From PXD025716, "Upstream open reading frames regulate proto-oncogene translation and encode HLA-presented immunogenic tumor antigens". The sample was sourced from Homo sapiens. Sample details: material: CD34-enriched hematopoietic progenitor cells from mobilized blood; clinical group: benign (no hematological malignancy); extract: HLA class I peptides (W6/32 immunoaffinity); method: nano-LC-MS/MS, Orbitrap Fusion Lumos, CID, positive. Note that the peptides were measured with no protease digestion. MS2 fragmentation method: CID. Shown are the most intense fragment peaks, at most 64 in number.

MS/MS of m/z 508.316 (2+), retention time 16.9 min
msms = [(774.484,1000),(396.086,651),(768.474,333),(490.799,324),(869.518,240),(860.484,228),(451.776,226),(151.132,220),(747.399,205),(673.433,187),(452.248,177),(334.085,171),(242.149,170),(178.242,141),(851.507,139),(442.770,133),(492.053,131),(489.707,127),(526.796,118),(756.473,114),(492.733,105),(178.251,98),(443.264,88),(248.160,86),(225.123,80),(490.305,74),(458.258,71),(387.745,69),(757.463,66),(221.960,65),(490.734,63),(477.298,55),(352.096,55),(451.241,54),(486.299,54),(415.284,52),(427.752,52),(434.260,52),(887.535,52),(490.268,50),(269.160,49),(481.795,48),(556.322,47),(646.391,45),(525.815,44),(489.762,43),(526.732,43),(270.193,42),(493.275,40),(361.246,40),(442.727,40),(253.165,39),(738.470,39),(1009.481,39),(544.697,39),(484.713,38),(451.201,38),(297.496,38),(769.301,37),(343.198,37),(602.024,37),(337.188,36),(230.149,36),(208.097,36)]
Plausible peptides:
1. IQTGRVLTK	firm, 99%
Molecular formula: C44H82N14O13; Intensity explained: 42%; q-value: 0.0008; Precursor neutral mass: 1014.617 Da; Residues whose order the peaks leave open: G4-R5
Ions assigned:
ion	m/z
y2	248.160
y3	361.246
y6	673.433
y7	774.484
y7++	387.745
y8++	451.776
b2	242.149
b3	343.198
b5	556.322
b7	768.474
b8	869.518
y2-H2O	230.149
y7-H2O	756.473
y7-NH3	757.463
y8-H2O++	442.770
y8-NH3++	443.264
b2-NH3	225.123
b8-H2O	851.507